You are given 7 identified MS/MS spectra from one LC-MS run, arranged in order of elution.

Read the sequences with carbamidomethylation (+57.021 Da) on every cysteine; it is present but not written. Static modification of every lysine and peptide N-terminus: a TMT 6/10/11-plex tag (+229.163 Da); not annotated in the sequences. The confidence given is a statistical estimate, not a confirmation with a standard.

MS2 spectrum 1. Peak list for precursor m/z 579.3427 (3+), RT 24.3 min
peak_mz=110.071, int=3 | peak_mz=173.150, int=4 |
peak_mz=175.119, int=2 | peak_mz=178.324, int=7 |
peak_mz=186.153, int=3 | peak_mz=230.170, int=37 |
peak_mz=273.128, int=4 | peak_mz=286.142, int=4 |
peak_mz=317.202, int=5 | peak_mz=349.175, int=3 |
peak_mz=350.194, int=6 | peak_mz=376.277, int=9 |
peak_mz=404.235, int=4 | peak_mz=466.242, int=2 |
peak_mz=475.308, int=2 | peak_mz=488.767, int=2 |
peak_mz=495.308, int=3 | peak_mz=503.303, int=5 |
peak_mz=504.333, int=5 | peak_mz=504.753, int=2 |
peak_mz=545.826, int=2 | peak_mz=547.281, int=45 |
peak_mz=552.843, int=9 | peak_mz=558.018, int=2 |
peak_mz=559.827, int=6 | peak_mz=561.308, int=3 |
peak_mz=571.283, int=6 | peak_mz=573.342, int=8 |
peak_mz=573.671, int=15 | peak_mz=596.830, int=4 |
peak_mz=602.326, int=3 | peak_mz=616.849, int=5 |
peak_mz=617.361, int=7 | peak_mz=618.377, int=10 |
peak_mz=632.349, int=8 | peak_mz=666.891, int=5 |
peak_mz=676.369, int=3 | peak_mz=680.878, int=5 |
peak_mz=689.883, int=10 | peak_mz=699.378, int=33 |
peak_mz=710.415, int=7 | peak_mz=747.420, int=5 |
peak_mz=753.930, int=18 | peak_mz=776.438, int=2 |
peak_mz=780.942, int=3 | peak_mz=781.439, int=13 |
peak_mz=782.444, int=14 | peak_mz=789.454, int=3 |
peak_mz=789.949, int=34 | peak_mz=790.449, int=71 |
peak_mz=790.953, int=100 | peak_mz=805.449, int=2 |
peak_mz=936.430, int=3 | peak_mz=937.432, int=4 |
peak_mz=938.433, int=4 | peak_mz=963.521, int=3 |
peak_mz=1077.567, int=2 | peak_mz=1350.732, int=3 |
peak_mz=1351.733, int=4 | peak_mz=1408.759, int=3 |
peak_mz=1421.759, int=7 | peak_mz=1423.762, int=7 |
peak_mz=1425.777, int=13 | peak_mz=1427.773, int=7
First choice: SSVEKENQK
Certainty: 99%
Intensity explained: 24%
Order not fixed by the main ion series: none
Peak identities:
376.277 y1
504.333 y2
618.377 y3
747.420 y4
552.843 y5^2+
617.361 y6^2+
710.415 y8^2+
317.202 b1
404.235 b2
503.303 b3
632.349 b4
495.308 b5^2+
559.827 b6^2+
616.849 b7^2+
680.878 b8^2+
475.308 a3
573.342 precursor-H2O^3+
573.671 precursor-NH3^3+
230.170 whole tag

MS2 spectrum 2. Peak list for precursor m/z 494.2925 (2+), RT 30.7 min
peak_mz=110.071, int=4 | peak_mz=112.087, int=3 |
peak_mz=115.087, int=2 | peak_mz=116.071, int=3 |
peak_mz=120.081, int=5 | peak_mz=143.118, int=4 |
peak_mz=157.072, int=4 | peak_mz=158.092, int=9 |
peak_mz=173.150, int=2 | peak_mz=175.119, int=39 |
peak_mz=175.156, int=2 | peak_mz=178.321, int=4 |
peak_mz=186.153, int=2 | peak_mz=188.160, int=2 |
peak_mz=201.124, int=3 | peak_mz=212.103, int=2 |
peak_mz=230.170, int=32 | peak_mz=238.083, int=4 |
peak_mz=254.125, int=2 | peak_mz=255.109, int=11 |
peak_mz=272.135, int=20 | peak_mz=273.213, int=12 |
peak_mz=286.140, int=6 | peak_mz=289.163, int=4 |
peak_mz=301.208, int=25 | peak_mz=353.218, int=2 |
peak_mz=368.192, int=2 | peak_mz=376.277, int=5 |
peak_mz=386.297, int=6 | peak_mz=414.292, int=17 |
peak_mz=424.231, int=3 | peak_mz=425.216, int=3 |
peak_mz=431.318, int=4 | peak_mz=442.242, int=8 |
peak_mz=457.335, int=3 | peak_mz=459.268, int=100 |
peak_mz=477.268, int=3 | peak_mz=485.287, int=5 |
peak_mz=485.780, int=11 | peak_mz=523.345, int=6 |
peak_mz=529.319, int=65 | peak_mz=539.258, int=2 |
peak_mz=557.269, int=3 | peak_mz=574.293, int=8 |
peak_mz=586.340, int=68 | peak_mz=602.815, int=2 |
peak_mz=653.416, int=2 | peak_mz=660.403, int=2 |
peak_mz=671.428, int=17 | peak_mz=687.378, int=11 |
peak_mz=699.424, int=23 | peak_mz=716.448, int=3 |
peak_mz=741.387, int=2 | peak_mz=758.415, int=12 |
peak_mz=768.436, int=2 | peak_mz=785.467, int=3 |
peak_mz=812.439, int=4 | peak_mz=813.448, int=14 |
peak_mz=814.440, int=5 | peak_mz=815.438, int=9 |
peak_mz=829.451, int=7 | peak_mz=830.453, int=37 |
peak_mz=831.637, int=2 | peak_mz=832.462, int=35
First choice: AIDGLNR
Certainty: 99%
Intensity explained: 68%
Order not fixed by the main ion series: none
Peak identities:
175.119 y1
289.163 y2
459.268 y4
574.293 y5
687.378 y6
301.208 b1
414.292 b2
529.319 b3
586.340 b4
699.424 b5
158.092 y1-NH3
272.135 y2-NH3
442.242 y4-NH3
557.269 y5-NH3
273.213 a1
386.297 a2
671.428 a5
485.287 precursor-H2O^2+
485.780 precursor-NH3^2+
286.140 int IDG
112.087 R-NH3 immonium
230.170 whole tag

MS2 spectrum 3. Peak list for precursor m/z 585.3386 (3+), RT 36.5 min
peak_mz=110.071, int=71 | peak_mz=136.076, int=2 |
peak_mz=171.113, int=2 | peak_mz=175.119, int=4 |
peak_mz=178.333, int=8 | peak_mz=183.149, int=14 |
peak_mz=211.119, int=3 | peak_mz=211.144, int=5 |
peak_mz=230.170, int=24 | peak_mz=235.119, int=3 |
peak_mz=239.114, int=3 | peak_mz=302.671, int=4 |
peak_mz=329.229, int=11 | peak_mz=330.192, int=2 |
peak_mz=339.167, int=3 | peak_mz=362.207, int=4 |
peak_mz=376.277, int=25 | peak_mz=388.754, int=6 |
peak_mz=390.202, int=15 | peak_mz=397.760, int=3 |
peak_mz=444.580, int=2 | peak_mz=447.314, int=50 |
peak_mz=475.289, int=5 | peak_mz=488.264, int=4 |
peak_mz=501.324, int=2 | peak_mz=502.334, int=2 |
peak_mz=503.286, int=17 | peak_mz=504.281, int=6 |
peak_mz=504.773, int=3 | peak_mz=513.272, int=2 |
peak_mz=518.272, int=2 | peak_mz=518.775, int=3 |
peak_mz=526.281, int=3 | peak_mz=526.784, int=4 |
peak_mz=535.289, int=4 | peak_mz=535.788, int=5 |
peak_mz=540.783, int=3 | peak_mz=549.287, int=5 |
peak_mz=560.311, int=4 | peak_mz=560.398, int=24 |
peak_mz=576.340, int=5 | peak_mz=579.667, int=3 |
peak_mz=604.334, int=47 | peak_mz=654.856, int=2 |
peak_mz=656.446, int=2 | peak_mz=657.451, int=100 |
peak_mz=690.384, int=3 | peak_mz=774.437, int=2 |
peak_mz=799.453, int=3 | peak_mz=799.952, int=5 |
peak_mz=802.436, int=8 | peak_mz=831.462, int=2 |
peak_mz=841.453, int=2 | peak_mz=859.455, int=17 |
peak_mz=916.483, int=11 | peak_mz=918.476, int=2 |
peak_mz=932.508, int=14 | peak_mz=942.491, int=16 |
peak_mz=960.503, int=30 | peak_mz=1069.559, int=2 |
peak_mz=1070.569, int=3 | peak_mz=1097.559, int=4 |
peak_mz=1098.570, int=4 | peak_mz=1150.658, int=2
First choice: CITPTGTHPLAK
Certainty: 99%
Intensity explained: 82%
Order not fixed by the main ion series: P4-T5
Peak identities:
376.277 y1
447.314 y2
560.398 y3
657.451 y4
329.229 y4^2+
397.760 y5^2+
390.202 b1
503.286 b2
604.334 b3
802.436 b5
859.455 b6
960.503 b7
1097.559 b8
549.287 b8^2+
841.453 b6-H2O
942.491 b7-H2O
362.207 a1
475.289 a2
576.340 a3
774.437 a5
831.462 a6
932.508 a7
579.667 precursor-NH3^3+
183.149 int PL-CO
211.119 int TH-CO
211.144 int PL
235.119 int HP
239.114 int TH
110.071 H immonium
230.170 whole tag
1098.570 b8 13C

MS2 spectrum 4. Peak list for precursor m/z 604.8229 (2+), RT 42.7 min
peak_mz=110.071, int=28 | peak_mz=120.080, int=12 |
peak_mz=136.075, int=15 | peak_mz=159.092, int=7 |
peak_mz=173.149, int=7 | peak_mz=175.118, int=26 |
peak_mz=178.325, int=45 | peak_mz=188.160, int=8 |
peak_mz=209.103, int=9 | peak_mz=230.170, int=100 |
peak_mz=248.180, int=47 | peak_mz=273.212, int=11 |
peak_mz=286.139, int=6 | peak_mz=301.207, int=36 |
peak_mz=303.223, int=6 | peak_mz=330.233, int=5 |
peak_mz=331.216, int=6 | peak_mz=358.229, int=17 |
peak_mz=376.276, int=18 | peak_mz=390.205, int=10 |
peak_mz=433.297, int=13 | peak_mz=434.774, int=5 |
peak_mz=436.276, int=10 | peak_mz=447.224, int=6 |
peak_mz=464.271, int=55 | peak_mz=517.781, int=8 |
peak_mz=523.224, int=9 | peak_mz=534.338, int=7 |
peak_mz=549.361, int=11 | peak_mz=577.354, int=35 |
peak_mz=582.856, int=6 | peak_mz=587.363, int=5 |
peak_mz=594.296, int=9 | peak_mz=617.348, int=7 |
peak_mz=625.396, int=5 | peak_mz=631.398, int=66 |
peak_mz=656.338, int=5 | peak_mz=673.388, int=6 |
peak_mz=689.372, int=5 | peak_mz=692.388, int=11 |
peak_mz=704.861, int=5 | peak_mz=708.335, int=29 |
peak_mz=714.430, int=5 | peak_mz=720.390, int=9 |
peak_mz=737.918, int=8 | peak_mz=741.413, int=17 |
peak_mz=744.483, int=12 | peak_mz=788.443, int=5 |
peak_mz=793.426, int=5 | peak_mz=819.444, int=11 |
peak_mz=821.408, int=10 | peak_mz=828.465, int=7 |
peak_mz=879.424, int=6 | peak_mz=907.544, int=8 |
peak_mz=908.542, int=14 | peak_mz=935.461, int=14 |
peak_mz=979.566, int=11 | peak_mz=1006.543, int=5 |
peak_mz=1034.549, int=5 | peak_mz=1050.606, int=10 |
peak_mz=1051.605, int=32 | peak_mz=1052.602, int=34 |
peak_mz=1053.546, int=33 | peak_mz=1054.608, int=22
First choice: CGFNINVR
Certainty: 90%
Intensity explained: 24%
Order not fixed by the main ion series: none
Peak identities:
175.118 y1
819.444 y7
390.205 b1
447.224 b2
594.296 b3
708.335 b4
821.408 b5
935.461 b6
1034.549 b7
793.426 a5
1006.543 a7
120.080 F immonium
230.170 whole tag
Apparently also in the isolation window: AYLPTGK, charge 2, m/z 604.38; its peaks: y1 376.276, y2 433.297, b2 464.271, b3 577.354, y4 631.398, y5 744.483, y6 907.544

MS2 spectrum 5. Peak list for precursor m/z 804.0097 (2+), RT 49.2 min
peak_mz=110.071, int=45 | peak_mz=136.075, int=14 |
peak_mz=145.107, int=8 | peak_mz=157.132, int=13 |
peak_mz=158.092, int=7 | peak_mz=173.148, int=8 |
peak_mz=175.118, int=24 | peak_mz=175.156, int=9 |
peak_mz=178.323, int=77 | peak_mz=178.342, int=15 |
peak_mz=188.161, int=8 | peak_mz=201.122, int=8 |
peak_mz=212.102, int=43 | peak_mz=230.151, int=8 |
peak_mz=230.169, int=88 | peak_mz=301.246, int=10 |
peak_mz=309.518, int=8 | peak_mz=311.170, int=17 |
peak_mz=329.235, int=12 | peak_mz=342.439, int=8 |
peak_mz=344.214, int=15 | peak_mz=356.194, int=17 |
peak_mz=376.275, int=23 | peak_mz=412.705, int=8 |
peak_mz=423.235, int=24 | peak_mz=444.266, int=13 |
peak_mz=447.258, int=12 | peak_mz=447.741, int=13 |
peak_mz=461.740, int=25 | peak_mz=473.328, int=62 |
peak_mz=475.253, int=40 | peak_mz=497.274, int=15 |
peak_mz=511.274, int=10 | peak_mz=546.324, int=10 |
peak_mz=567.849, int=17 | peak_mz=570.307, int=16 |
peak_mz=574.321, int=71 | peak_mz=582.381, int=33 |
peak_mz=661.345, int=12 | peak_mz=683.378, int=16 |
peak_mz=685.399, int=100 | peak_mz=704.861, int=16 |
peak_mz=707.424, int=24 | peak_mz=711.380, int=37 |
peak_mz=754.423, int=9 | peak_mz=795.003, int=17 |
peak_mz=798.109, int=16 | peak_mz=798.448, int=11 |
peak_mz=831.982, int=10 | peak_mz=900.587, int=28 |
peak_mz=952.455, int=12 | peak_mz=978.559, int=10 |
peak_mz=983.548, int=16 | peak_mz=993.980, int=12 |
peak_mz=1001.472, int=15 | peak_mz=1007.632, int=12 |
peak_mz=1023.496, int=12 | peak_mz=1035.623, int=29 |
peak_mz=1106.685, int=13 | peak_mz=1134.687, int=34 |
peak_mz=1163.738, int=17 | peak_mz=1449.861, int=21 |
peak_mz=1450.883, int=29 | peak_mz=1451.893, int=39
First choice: VDFSKVPK
Certainty: 95%
Intensity explained: 25%
Order not fixed by the main ion series: F3-K5
Peak identities:
376.275 y1
473.328 y2
582.381 y6^2+
329.235 b1
444.266 b2
1035.623 b5
1134.687 b6
567.849 b6^2+
301.246 a1
1007.632 a5
795.003 precursor-H2O^2+
230.169 whole tag

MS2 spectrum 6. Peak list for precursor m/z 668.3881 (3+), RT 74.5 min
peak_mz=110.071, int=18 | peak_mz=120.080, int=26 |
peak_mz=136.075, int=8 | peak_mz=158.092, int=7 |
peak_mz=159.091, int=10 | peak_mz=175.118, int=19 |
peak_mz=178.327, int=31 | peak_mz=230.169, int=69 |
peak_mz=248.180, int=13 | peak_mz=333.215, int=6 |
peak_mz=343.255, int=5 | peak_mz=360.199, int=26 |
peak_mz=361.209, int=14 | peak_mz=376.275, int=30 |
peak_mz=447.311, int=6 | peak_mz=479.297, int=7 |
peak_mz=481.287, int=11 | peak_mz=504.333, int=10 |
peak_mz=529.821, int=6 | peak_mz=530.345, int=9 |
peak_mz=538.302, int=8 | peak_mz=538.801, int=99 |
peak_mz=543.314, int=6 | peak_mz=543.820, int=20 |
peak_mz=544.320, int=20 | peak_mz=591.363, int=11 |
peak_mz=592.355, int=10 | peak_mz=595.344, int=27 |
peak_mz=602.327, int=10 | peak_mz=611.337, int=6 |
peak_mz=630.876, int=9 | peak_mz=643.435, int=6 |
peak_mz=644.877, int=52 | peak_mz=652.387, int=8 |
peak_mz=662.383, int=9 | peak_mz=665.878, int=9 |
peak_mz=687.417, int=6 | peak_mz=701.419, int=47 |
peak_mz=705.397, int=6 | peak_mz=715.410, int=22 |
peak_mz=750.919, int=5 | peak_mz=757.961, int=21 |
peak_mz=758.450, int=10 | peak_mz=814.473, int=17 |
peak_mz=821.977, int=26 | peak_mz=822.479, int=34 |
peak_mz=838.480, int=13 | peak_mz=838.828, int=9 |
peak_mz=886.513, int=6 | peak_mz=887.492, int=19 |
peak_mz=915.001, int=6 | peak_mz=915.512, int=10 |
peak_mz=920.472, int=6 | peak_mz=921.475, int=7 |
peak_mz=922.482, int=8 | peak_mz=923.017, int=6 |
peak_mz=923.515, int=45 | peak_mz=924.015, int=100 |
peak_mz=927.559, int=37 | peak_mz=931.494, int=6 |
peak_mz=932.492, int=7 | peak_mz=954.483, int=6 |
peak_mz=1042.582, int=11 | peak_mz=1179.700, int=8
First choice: MGWKDIVLLEQGR
Certainty: 99%
Intensity explained: 50%
Order not fixed by the main ion series: G2-K4
Peak identities:
175.118 y1
360.199 y3
602.327 y5
715.410 y6
814.473 y7
927.559 y8
1042.582 y9
821.977 y12^2+
361.209 b1
481.287 b4^2+
538.801 b5^2+
595.344 b6^2+
644.877 b7^2+
701.419 b8^2+
757.961 b9^2+
822.479 b10^2+
886.513 b11^2+
158.092 y1-NH3
333.215 a1
662.383 precursor-H2O^3+
159.091 W immonium
230.169 whole tag

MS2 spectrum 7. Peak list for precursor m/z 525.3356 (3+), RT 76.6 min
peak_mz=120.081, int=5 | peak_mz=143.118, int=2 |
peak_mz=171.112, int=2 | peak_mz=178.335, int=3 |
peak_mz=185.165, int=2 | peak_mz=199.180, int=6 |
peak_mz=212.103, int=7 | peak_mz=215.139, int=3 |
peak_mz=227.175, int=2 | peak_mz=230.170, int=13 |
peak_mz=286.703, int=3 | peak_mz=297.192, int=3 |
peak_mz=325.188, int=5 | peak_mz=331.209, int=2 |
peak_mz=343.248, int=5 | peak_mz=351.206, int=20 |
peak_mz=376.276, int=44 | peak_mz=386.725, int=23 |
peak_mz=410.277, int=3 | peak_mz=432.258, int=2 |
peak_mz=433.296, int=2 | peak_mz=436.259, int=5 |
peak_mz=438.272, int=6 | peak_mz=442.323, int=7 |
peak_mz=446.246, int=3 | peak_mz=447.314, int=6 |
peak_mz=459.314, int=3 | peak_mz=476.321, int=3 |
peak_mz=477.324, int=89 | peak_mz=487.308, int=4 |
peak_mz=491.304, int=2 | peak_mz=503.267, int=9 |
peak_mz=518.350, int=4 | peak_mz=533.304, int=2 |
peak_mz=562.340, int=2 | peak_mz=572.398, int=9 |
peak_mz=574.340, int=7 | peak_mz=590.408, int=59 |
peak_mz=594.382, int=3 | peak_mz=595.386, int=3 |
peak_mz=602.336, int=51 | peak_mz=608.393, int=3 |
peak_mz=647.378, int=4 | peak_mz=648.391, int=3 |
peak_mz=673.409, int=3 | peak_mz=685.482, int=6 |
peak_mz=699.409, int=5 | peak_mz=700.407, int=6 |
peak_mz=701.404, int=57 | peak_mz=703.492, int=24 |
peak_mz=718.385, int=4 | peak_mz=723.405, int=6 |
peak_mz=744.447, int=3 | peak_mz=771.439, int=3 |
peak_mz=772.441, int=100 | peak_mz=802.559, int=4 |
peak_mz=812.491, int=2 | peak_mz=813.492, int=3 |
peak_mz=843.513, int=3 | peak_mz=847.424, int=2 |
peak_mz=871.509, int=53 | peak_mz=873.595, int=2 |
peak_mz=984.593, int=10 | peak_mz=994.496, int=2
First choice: SEGVVAVLLTK
Certainty: 99%
Intensity explained: 78%
Order not fixed by the main ion series: S1-E2
Peak identities:
376.276 y1
477.324 y2
590.408 y3
703.492 y4
802.559 y5
873.595 y6
446.246 b2
503.267 b3
602.336 b4
701.404 b5
772.441 b6
871.509 b7
984.593 b8
459.314 y2-H2O
572.398 y3-H2O
286.703 y3-H2O^2+
685.482 y4-H2O
343.248 y4-H2O^2+
574.340 a4
673.409 a5
744.447 a6
843.513 a7
143.118 int VA-CO
171.112 int VA
199.180 int LL-CO
215.139 int LT
227.175 int LL
230.170 whole tag

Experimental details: The sample was obtained from Homo sapiens. Sample conditions: material: cultured cells. Proteolysis was carried out with trypsin. Mass spectrometer: Orbitrap Fusion Lumos. Fragmentation method: HCD.